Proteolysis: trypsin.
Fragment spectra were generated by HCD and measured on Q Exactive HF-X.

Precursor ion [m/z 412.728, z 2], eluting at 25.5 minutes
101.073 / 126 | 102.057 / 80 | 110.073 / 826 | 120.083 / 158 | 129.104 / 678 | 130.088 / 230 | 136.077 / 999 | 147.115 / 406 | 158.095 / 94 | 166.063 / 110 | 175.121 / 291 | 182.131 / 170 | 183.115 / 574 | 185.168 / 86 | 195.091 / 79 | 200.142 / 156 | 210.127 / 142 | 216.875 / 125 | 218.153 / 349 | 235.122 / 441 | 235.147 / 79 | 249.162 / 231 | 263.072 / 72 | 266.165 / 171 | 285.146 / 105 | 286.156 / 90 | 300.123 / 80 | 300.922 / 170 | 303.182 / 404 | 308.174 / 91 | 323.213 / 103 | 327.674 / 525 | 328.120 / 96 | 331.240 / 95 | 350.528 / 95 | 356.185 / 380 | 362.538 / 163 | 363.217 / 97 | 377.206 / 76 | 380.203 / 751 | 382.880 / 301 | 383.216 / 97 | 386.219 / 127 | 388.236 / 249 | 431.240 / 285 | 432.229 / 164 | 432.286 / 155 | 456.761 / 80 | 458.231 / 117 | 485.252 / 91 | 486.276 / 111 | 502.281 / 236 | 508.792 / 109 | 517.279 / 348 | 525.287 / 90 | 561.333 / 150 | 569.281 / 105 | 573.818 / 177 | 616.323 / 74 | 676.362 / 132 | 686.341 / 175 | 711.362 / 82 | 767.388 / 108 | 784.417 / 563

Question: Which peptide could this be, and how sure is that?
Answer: IGHEGVGR
Certainty: 0.99

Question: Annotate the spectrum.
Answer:
102.057 → immonium E
110.073 → immonium H
158.095 → y1-NH3
175.121 → y1
308.174 → b3
327.674 → y6++
356.185 → y7++
388.236 → y4
517.279 → y5
711.362 → y7

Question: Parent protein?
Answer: Alcohol dehydrogenase (adhP, A0AB35G155, Leuconostoc gelidum), residues 68 to 75; it is shared, with other genes numbering 2.

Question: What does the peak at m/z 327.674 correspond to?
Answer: m/z 327.674 = y6++; the last 6 residues (HEGVGR), charge 2+.